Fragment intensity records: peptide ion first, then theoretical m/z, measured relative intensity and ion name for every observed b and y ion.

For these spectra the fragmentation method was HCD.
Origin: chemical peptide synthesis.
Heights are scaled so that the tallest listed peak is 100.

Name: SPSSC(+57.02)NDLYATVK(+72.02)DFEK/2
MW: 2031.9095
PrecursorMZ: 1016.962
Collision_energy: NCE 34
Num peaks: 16
147.113 25 y1
185.092 51 b2
272.124 25 b3
276.155 9 y2
359.156 8 b4
423.224 38 y3
538.251 61 y4
738.367 79 y5
837.435 32 y6
837.888 44 y13++
938.483 70 y7
1009.520 80 y8
1172.583 100 y9
1285.667 30 y10
1400.694 20 y11
1514.737 21 y12

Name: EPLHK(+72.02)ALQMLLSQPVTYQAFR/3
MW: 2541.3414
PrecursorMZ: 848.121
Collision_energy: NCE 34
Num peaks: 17
175.119 41 y1
227.103 11 b2
491.261 7 y8++
495.274 24 b8++
560.795 12 b9++
684.346 8 y5
748.399 7 b6
785.394 20 y6
861.483 8 b7
884.462 7 y7
981.515 100 y8
989.541 19 b8
1109.574 9 y9
1120.582 33 b9
1196.606 25 y10
1233.666 6 b10
1309.690 11 y11

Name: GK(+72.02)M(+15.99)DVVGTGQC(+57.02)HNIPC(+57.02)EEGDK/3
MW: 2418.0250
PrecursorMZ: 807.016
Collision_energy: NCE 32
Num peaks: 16
147.113 17 y1
258.145 100 b2
262.140 11 y2
289.127 2 y5++
319.161 26 y3
405.180 17 b3
417.669 2 y7++
448.204 20 y4
520.207 21 b4
531.250 5 b10++
619.276 31 b5
718.344 5 b6
775.365 1 b7
1007.933 21 y18++
1198.516 1 y10
1221.524 2 b11

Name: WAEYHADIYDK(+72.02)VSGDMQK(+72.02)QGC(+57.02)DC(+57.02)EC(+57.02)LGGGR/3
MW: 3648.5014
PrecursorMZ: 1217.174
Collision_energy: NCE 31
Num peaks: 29
175.119 20 y1
232.140 13 y2
258.124 2 b2
289.162 23 y3
344.148 1 b5++
346.183 100 y4
387.166 3 b3
459.267 21 y5
550.230 2 b4
687.289 6 b5
732.825 8 b11++
758.326 11 b6
782.359 7 b12++
825.875 6 b13++
848.845 2 y14++
854.386 3 b14++
873.353 12 b7
911.900 8 b15++
977.420 7 b16++
986.437 21 b8
1041.449 6 b17++
1149.500 5 b9
1240.450 2 y11
1264.527 11 b10
1464.643 18 b11
1563.711 21 b12
1681.181 2 b27++
1707.765 3 b14
1822.792 1 b15

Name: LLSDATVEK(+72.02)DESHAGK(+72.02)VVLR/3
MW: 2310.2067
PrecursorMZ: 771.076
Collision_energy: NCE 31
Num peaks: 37
175.119 45 y1
227.175 51 b2
288.203 9 y2
314.207 20 b3
387.271 12 y3
429.234 10 b4
486.340 10 y4
500.271 2 b5
515.277 2 b9++
519.806 3 y9++
584.328 14 y10++
637.312 1 b11++
641.841 9 y11++
686.456 1 y5
741.899 16 y12++
743.477 16 y6
806.420 25 y13++
813.386 1 b15++
814.515 30 y7
855.955 24 y14++
906.479 46 y15++
913.444 2 b16++
941.997 12 y16++
951.573 15 y8
999.511 21 y17++
1012.513 2 b18++
1029.546 1 b9
1038.605 6 y9
1043.027 100 y18++
1099.569 46 y19++
1144.573 2 b10
1167.648 13 y10
1273.616 2 b11
1282.675 23 y11
1482.791 10 y12
1611.834 5 y13
1710.902 1 y14

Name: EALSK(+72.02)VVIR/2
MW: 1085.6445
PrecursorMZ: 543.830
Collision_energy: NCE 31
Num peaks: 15
175.119 33 y1
201.087 50 b2
288.203 25 y2
314.171 11 b3
343.732 6 y5++
387.271 67 y3
400.232 1 b7++
401.203 2 b4
443.790 13 y7++
486.340 76 y4
686.456 46 y5
773.488 100 y6
886.572 33 y7
912.540 1 b8
957.609 5 y8

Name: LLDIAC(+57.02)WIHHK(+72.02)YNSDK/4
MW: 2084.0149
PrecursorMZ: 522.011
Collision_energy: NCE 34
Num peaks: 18
147.113 52 y1
175.090 18 y3++
227.175 64 b2
262.140 24 y2
342.202 33 b3
349.172 39 y3
463.215 39 y4
482.230 28 y7++
541.610 41 b12+++
550.760 76 y8++
607.302 20 y9++
626.278 58 y5
700.341 70 y10++
826.394 45 y6
963.453 100 y7
1100.512 71 y8
1213.596 13 y9
1399.675 15 y10

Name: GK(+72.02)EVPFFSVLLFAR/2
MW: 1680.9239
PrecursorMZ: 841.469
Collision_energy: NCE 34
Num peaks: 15
175.119 6 y1
246.156 2 y2
258.145 41 b2
387.187 43 b3
393.224 3 y3
486.256 3 b4
506.309 3 y4
619.393 3 y5
718.461 1 y6
805.493 6 y7
952.561 8 y8
1099.630 5 y9
1196.683 100 y10
1295.751 9 y11
1424.794 8 y12

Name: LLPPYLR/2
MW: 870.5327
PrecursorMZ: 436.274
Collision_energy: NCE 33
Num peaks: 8
175.119 15 y1
227.175 8 b2
274.663 31 y4++
288.203 3 y2
323.190 68 y5++
451.266 14 y3
548.319 100 y4
645.372 79 y5

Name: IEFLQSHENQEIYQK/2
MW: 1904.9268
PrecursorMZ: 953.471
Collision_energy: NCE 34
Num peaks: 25
147.113 21 y1
243.134 100 b2
275.171 23 y2
390.202 59 b3
438.235 50 y3
503.286 6 b4
551.319 15 y4
613.794 9 b10++
631.345 5 b5
678.315 12 b11++
680.361 9 y5
758.873 6 y12++
832.407 11 y13++
855.436 12 b7
922.463 16 y7
984.479 21 b8
1051.505 21 y8
1098.521 19 b9
1188.564 31 y9
1226.580 25 b10
1275.596 33 y10
1355.623 56 b11
1403.655 11 y11
1468.707 22 b12
1631.770 12 b13

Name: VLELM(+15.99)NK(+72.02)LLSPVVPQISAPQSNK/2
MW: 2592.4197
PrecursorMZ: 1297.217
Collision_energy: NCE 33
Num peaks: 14
213.160 6 b2
342.202 12 b3
348.188 14 y3
573.299 96 y5
644.336 19 y6
716.365 9 b6
731.368 32 y7
844.452 17 y8
916.481 14 b7
1029.565 7 b8
1069.564 100 y10
1168.632 11 y11
1364.753 18 y13
1451.785 19 y14